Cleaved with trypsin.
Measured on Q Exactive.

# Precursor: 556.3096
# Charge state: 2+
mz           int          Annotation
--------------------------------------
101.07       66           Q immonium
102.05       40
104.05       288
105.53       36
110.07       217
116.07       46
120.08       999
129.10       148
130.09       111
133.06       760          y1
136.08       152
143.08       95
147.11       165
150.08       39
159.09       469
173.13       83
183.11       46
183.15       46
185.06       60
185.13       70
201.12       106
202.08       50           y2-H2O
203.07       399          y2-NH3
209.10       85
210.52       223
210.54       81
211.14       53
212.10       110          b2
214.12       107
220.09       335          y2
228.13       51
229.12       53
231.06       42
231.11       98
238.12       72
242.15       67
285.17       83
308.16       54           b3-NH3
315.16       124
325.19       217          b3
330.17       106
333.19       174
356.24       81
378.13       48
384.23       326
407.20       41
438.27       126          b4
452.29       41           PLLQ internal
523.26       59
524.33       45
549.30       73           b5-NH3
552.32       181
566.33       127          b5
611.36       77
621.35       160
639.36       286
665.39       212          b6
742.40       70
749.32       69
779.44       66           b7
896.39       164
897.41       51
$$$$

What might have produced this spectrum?
  NPLLQVNISN (0.99)